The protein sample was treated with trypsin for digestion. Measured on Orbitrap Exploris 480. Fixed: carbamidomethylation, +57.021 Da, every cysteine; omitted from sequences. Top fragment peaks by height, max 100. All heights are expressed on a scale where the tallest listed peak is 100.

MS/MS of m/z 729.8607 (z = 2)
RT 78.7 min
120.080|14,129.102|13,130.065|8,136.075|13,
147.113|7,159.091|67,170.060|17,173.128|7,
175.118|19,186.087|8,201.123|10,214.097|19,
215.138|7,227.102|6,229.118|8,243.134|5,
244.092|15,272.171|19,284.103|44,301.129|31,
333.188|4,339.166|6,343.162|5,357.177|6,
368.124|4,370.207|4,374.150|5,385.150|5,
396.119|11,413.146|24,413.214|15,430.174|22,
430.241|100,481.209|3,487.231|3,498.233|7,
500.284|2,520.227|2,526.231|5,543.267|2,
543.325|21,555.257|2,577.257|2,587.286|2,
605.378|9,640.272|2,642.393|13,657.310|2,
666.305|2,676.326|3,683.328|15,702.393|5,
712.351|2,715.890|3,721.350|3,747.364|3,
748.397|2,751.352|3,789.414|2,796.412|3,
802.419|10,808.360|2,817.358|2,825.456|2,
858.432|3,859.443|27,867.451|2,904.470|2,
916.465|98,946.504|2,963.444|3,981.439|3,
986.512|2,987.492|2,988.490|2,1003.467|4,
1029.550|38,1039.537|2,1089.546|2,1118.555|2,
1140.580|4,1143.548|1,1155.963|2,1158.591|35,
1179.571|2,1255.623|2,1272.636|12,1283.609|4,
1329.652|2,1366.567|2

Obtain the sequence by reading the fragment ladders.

The precursor has m/z 729.8607 and charge 2+, which gives a neutral mass of 1457.707 Da.

Starting from water plus a proton (19.018), the y series reads from the C-terminus:
y1 175.118: +156.100 = R
y3 333.188: +158.070 = maybe A + S, or G + T; order not shown
y4 430.241: +97.053 = P
y5 543.325: +113.084 = L/I
y6 642.393: +99.068 = V
y7 802.419: +160.026 = C(+57.02)
y8 859.443: +57.024 = G
y9 916.465: +57.022 = G
y10 1029.550: +113.085 = L/I
y11 1158.591: +129.041 = E
y12 1272.636: +114.045 = N
Spacing between the final y ion and MH+: 186.08 = W

b ions, from the N-terminus, starting at a proton (1.007):
b2 301.129: +300.122 = maybe H + Y, or N + W; order not shown
b3 430.174: +129.045 = E

These singly charged ions give only part of the sequence: WNELGGCVLP(158.070 Da)R. L stands for leucine or isoleucine, which have the same mass.

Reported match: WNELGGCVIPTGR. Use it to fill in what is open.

- TG: calculated 158.069, observed 158.070
Total: 1457.709 Da calculated, 1457.707 Da from the precursor.

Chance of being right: 0.99
Annotated peaks: 159.09 is imm(W) | 175.12 is y1 | 215.14 is EL-CO internal | 243.13 is EL internal | 244.09 is NE internal | 284.10 is b2-NH3 | 301.13 is b2 | 333.19 is y3 | 339.17 is NEL-H2O internal | 357.18 is NEL internal | 374.15 is GGCV internal | 413.15 is b3-NH3 | 413.21 is y4-NH3 | 430.17 is b3 | 430.24 is y4 | 526.23 is b4-NH3 | 543.33 is y5 | 640.27 is b6-NH3 | 642.39 is y6 | 721.35 is precursor-NH3^2+ | 802.42 is y7 | 859.44 is y8 | 916.47 is y9 | 1029.55 is y10 | 1140.58 is y11-H2O | 1158.59 is y11 | 1272.64 is y12